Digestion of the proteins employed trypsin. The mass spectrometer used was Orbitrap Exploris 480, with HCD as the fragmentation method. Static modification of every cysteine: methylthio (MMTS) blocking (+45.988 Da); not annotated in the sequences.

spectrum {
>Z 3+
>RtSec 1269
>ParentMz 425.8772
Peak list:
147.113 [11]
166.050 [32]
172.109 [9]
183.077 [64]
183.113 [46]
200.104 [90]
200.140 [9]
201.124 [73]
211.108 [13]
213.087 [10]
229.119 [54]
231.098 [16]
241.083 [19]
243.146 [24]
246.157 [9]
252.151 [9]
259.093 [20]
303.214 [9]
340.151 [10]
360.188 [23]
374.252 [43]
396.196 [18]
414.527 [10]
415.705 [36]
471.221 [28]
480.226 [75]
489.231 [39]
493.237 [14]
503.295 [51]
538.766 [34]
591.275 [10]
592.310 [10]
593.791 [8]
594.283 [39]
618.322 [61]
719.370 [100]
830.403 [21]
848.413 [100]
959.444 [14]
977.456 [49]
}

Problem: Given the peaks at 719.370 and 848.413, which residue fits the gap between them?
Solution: They sit 129.043 apart, and that matches glutamate (E) (residue mass 129.043).

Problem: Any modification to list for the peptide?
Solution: None.

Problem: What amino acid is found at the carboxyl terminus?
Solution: K (lysine).

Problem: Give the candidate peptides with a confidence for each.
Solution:
1) AQVEETDEARK - 99%

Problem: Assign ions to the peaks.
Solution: y(1) 147.113 | a(2) 172.109 | b(2)-NH3 183.077 | b(2) 200.104 | internal VE-CO 201.124 | internal VE-H2O 211.108 | internal ET-H2O 213.087 | internal VE 229.119 | internal ET 231.098 | internal EE-H2O 241.083 | y(4)-H2O++ 243.146 | y(4)++ 252.151 | internal EE 259.093 | y(2) 303.214 | y(6)++ 360.188 | y(3) 374.252 | y(7)-H2O++ 415.705 | y(8)-H2O++ 480.226 | y(8)++ 489.231 | y(4) 503.295 | y(9)++ 538.766 | y(10)-H2O++ 593.791 | y(10)-NH3++ 594.283 | y(5) 618.322 | y(6) 719.370 | y(7)-H2O 830.403 | y(7) 848.413 | y(8)-H2O 959.444 | y(8) 977.456